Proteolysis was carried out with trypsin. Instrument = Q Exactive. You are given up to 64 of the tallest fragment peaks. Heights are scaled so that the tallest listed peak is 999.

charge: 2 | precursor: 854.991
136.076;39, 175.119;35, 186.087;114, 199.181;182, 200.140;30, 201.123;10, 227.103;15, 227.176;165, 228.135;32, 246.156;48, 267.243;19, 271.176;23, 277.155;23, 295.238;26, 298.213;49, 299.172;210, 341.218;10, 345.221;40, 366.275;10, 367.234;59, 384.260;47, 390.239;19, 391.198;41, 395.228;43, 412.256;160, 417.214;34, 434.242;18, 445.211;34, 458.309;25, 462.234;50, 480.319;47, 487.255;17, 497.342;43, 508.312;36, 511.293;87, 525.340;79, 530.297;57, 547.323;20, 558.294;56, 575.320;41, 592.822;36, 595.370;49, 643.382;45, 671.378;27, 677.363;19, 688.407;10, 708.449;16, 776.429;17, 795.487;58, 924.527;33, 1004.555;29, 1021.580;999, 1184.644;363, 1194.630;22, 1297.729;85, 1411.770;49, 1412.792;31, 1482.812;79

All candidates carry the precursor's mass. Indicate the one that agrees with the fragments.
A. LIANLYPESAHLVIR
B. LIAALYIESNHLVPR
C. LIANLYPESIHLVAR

C - LIANLYPESIHLVAR. Matched b and y ions stand at 16 for A, 5 for B and 20 for C.

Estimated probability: 99%
Peak identities: 1021.58: y9, 1184.64: y10, 299.17: internal IAN, 199.18: a2, 227.18: b2, 412.26: b4, 186.09: internal AN, 511.29: y9++, 1297.73: y11, 1482.81: y13, 525.34: b5, 795.49: y7, 462.23: internal ANLY, 1411.77: y12, 595.37: y5, 298.21: b3, 246.16: y2, 384.26: a4, 497.34: a5, 395.23: b4-NH3, 391.20: internal NLY, 345.22: y3, 136.08: Y immonium, 592.82: y10++, 508.31: b5-NH3, 175.12: y1, 924.53: y8, 228.14: internal NL, 200.14: internal NL-CO, 1004.56: y9-NH3, 671.38: b6-NH3, 458.31: y4, 277.16: internal LY, 677.36: internal PESIHL, 708.45: y6, 227.10: internal PE, 688.41: b6, 201.12: internal SI